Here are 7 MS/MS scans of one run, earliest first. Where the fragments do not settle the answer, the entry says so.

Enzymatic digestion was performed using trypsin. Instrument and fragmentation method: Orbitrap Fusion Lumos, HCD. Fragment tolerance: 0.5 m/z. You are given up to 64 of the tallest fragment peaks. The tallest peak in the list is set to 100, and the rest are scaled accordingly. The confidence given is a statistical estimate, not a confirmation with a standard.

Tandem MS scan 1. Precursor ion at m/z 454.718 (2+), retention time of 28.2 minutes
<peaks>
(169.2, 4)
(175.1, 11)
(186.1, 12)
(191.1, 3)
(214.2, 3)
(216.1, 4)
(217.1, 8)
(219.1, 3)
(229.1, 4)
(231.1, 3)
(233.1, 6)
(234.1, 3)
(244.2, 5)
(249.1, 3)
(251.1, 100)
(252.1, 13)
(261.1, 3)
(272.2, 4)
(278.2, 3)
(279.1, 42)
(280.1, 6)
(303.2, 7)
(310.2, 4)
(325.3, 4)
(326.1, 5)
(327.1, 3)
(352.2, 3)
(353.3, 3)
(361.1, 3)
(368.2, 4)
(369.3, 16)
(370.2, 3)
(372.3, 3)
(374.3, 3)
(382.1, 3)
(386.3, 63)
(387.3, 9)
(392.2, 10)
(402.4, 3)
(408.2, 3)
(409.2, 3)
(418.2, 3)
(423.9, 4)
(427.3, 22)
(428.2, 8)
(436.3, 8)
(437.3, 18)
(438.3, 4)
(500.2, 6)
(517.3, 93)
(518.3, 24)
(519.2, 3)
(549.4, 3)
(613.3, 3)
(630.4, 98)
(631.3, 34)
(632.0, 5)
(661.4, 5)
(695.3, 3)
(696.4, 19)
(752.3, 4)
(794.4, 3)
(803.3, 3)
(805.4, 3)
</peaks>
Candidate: DYIMPNR (confidence 0.65)
Annotation:
<peaks>
(169.2, 4) <?>
(175.1, 11) <y1>
(186.1, 12) <?>
(191.1, 3) <?>
(214.2, 3) <?>
(216.1, 4) <?>
(217.1, 8) <?>
(219.1, 3) <?>
(229.1, 4) <?>
(231.1, 3) <?>
(233.1, 6) <?>
(234.1, 3) <?>
(244.2, 5) <?>
(249.1, 3) <?>
(251.1, 100) <a2>
(252.1, 13) <?>
(261.1, 3) <b2-H2O>
(272.2, 4) <y2-NH3>
(278.2, 3) <?>
(279.1, 42) <b2>
(280.1, 6) <?>
(303.2, 7) <?>
(310.2, 4) <?>
(325.3, 4) <?>
(326.1, 5) <?>
(327.1, 3) <?>
(352.2, 3) <?>
(353.3, 3) <?>
(361.1, 3) <?>
(368.2, 4) <y3-H2O>
(369.3, 16) <y3-NH3>
(370.2, 3) <y3-NH3 iso1>
(372.3, 3) <?>
(374.3, 3) <b3-H2O>
(382.1, 3) <?>
(386.3, 63) <y3>
(387.3, 9) <y3 iso1>
(392.2, 10) <b3>
(402.4, 3) <?>
(408.2, 3) <?>
(409.2, 3) <?>
(418.2, 3) <?>
(423.9, 4) <?>
(427.3, 22) <?>
(428.2, 8) <?>
(436.3, 8) <?>
(437.3, 18) <?>
(438.3, 4) <?>
(500.2, 6) <y4-NH3>
(517.3, 93) <y4>
(518.3, 24) <y4 iso1>
(519.2, 3) <?>
(549.4, 3) <?>
(613.3, 3) <y5-NH3>
(630.4, 98) <y5>
(631.3, 34) <y5 iso1>
(632.0, 5) <?>
(661.4, 5) <?>
(695.3, 3) <?>
(696.4, 19) <?>
(752.3, 4) <?>
(794.4, 3) <?>
(803.3, 3) <?>
(805.4, 3) <?>
</peaks>

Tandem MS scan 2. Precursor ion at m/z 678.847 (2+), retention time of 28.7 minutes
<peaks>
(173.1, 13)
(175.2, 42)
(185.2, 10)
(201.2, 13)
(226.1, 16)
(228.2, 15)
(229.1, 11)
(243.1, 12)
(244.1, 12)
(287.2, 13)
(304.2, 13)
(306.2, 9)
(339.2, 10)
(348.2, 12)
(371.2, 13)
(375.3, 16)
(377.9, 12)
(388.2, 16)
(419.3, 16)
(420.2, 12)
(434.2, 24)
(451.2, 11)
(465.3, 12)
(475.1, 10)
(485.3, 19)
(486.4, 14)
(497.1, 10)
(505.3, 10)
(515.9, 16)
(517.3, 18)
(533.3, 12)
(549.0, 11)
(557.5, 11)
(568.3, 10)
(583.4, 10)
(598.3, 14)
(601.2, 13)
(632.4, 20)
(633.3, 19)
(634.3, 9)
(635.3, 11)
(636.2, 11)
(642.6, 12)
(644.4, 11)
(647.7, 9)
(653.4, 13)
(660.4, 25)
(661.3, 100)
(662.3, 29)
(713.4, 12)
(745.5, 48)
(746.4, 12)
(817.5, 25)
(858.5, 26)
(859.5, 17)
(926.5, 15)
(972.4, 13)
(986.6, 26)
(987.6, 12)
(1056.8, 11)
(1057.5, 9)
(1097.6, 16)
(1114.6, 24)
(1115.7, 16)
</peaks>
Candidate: NQQQIIDEVNR (confidence 0.99)
Theoretical neutral mass: 1355.6793 Da
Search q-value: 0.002
Annotation:
<peaks>
(173.1, 13) <?>
(175.2, 42) <y1>
(185.2, 10) <?>
(201.2, 13) <?>
(226.1, 16) <b2-NH3>
(228.2, 15) <?>
(229.1, 11) <?>
(243.1, 12) <b2>
(244.1, 12) <?>
(287.2, 13) <?>
(304.2, 13) <?>
(306.2, 9) <?>
(339.2, 10) <?>
(348.2, 12) <?>
(371.2, 13) <b3>
(375.3, 16) <?>
(377.9, 12) <?>
(388.2, 16) <y3>
(419.3, 16) <?>
(420.2, 12) <?>
(434.2, 24) <?>
(451.2, 11) <?>
(465.3, 12) <?>
(475.1, 10) <?>
(485.3, 19) <?>
(486.4, 14) <?>
(497.1, 10) <?>
(505.3, 10) <?>
(515.9, 16) <?>
(517.3, 18) <y4>
(533.3, 12) <?>
(549.0, 11) <?>
(557.5, 11) <?>
(568.3, 10) <?>
(583.4, 10) <?>
(598.3, 14) <?>
(601.2, 13) <?>
(632.4, 20) <y5>
(633.3, 19) <?>
(634.3, 9) <?>
(635.3, 11) <?>
(636.2, 11) <?>
(642.6, 12) <?>
(644.4, 11) <?>
(647.7, 9) <?>
(653.4, 13) <?>
(660.4, 25) <?>
(661.3, 100) <?>
(662.3, 29) <?>
(713.4, 12) <?>
(745.5, 48) <y6>
(746.4, 12) <y6 iso1>
(817.5, 25) <?>
(858.5, 26) <y7>
(859.5, 17) <y7 iso1>
(926.5, 15) <?>
(972.4, 13) <?>
(986.6, 26) <y8>
(987.6, 12) <y8 iso1>
(1056.8, 11) <?>
(1057.5, 9) <?>
(1097.6, 16) <y9-NH3>
(1114.6, 24) <y9>
(1115.7, 16) <y9 iso1>
</peaks>

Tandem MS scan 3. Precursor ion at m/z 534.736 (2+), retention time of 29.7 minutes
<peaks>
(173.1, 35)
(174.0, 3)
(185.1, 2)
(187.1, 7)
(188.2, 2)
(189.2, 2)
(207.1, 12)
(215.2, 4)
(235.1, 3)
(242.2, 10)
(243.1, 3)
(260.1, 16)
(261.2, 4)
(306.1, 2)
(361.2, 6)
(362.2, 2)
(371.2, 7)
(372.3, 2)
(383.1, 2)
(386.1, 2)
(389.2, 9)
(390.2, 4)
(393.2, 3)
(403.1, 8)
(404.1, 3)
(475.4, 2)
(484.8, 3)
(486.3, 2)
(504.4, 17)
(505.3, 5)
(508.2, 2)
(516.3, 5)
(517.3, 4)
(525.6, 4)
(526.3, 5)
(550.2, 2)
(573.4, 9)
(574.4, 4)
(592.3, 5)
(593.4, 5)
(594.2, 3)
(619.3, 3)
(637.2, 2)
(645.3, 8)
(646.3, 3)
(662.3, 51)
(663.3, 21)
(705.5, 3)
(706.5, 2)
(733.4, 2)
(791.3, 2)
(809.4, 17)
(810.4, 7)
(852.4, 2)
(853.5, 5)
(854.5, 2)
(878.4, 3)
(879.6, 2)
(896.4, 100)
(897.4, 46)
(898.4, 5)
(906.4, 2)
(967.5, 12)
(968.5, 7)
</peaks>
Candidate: no confident match

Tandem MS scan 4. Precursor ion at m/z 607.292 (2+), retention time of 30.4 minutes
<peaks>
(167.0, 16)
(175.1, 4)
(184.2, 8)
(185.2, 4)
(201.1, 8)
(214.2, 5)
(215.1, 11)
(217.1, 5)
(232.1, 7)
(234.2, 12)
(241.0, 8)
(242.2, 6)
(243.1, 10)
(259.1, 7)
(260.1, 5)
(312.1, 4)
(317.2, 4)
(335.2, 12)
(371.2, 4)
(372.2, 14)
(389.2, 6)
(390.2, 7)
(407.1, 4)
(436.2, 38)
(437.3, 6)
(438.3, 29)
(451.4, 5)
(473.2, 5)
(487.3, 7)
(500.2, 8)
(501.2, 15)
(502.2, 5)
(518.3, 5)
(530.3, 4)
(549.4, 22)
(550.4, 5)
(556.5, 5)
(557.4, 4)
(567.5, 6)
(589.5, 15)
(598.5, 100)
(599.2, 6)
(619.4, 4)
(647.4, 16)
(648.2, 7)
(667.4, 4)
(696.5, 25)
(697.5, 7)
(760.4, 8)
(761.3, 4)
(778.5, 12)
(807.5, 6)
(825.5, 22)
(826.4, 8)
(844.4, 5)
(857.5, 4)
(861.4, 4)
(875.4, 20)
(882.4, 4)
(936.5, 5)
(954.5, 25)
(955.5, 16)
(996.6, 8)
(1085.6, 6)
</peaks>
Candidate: QMEEFITTSK (confidence 0.99)
Theoretical neutral mass: 1212.5696 Da
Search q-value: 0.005
Annotation:
<peaks>
(167.0, 16) <?>
(175.1, 4) <?>
(184.2, 8) <?>
(185.2, 4) <?>
(201.1, 8) <?>
(214.2, 5) <?>
(215.1, 11) <?>
(217.1, 5) <y2-NH3>
(232.1, 7) <a2>
(234.2, 12) <y2>
(241.0, 8) <?>
(242.2, 6) <?>
(243.1, 10) <b2-NH3>
(259.1, 7) <?>
(260.1, 5) <b2>
(312.1, 4) <?>
(317.2, 4) <y3-H2O>
(335.2, 12) <y3>
(371.2, 4) <b3-H2O>
(372.2, 14) <b3-NH3>
(389.2, 6) <b3>
(390.2, 7) <?>
(407.1, 4) <?>
(436.2, 38) <y4>
(437.3, 6) <y4 iso1>
(438.3, 29) <?>
(451.4, 5) <?>
(473.2, 5) <?>
(487.3, 7) <?>
(500.2, 8) <b4-H2O>
(501.2, 15) <b4-NH3>
(502.2, 5) <b4-NH3 iso1>
(518.3, 5) <b4>
(530.3, 4) <?>
(549.4, 22) <y5>
(550.4, 5) <y5 iso1>
(556.5, 5) <?>
(557.4, 4) <?>
(567.5, 6) <?>
(589.5, 15) <?>
(598.5, 100) <prec-H2O++>
(599.2, 6) <?>
(619.4, 4) <?>
(647.4, 16) <?>
(648.2, 7) <?>
(667.4, 4) <?>
(696.5, 25) <y6>
(697.5, 7) <y6 iso1>
(760.4, 8) <b6-H2O>
(761.3, 4) <?>
(778.5, 12) <b6>
(807.5, 6) <y7-H2O>
(825.5, 22) <y7>
(826.4, 8) <y7 iso1>
(844.4, 5) <?>
(857.5, 4) <?>
(861.4, 4) <b7-H2O>
(875.4, 20) <?>
(882.4, 4) <?>
(936.5, 5) <y8-H2O>
(954.5, 25) <y8>
(955.5, 16) <y8 iso1>
(996.6, 8) <?>
(1085.6, 6) <y9>
</peaks>

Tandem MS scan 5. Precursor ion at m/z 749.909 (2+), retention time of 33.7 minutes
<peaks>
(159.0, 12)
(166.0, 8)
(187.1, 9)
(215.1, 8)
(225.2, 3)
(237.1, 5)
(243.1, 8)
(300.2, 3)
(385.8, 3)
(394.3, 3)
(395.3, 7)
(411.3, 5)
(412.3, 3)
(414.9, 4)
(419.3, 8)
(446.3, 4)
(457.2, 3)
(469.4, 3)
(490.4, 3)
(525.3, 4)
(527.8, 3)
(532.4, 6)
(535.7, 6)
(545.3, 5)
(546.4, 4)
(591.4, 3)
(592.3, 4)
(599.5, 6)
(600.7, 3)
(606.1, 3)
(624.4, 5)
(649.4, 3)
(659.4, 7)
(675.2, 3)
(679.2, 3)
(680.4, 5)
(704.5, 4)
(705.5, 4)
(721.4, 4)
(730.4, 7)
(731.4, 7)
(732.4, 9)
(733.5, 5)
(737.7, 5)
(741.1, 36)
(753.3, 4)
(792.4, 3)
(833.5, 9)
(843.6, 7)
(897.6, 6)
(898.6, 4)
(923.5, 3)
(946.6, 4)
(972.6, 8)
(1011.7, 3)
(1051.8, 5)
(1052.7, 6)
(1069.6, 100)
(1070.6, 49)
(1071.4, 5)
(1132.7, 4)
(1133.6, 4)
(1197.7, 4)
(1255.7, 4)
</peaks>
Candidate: no confident match

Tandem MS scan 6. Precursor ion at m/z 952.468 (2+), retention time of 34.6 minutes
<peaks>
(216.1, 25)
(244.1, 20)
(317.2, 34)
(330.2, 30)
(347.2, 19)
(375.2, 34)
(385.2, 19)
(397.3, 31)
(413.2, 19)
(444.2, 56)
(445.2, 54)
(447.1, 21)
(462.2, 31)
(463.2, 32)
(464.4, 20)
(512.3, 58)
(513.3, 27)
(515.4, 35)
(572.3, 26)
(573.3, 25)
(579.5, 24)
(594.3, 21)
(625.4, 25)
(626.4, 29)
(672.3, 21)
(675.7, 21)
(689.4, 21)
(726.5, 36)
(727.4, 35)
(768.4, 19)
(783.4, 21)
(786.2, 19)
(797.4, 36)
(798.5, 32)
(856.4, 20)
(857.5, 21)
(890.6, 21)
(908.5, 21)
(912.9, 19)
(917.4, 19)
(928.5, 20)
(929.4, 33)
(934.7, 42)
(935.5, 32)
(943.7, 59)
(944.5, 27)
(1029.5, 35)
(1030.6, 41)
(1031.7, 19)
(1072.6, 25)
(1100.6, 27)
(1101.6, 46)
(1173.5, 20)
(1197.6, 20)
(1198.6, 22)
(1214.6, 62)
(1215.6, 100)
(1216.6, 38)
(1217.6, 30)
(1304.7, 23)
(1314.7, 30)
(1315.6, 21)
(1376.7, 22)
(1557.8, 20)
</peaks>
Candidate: no peptide assigned

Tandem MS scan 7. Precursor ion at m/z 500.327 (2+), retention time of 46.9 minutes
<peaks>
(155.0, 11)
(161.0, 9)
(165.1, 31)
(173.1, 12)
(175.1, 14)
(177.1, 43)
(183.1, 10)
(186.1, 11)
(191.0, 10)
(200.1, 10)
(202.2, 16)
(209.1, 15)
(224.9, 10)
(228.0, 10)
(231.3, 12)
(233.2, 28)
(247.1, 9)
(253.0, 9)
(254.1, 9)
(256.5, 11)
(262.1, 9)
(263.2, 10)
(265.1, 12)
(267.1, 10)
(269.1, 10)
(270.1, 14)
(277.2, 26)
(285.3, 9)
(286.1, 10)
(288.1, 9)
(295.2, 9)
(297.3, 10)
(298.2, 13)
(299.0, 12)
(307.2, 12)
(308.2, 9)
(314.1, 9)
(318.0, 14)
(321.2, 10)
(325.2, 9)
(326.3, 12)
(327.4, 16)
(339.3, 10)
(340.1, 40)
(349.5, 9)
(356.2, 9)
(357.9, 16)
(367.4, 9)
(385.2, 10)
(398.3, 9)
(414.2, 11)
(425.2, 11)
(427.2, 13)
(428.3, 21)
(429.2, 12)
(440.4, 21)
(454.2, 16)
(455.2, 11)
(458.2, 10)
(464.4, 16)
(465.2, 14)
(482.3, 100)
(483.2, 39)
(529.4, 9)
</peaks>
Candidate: no confident match